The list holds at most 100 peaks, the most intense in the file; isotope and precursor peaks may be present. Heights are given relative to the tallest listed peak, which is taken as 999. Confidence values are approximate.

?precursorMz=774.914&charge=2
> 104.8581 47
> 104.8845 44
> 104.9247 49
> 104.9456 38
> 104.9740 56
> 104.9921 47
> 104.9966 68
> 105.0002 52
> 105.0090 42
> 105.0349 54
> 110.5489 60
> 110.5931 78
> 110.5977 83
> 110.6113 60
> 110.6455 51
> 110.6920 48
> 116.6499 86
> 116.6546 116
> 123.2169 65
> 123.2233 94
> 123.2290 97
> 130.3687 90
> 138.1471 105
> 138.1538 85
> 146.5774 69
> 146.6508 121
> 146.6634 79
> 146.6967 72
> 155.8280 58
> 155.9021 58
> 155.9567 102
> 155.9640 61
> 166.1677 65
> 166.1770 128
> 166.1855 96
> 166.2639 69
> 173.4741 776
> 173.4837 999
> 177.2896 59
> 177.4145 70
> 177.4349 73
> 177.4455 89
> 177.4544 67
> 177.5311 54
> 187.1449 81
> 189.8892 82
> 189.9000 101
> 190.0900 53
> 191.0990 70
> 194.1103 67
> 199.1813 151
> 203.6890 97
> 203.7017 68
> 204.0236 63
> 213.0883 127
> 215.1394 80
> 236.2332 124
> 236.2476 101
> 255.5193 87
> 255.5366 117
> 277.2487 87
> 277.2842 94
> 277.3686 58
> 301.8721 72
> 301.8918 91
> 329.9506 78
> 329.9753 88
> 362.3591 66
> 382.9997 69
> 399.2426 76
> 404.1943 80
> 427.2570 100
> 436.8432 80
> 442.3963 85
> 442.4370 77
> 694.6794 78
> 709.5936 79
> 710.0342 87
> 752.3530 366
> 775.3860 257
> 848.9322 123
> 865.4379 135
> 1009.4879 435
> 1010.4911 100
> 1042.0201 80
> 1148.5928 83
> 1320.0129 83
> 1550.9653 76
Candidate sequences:
* IIEALGSIGGNMAFR (90%)
Modified residues: none; Chemical formula: C68H113N19O20S; Theoretical neutral mass: 1547.8130 Da; Matched intensity: 14%; Cleavages seen: 4 of 14; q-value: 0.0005; Organism: Nitratidesulfovibrio vulgaris; Observed mass: 1547.813 Da; Order taken from the database: I1-A4, G6-S7, G9-R15
Annotation:
1009.4879  y10
752.3530  y7
199.1813  a2
865.4379  y8
427.2570  b4
1010.4911  y10 isotope

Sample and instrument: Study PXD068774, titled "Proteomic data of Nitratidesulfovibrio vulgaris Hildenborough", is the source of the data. Sample origin: Nitratidesulfovibrio vulgaris str. Hildenborough. Recorded for this sample: strain: Hildenborough DSM 644; material: whole cell pellet; treatment: no sulfamethoxazole; dose: 0 µM; medium: hydrogen, acetate, sulfate; time: day 31, late stationary phase; extract: tryptic digest of crude extract. Digestion of the proteins employed trypsin. Tandem mass spectra were obtained on Orbitrap Fusion by means of HCD fragmentation.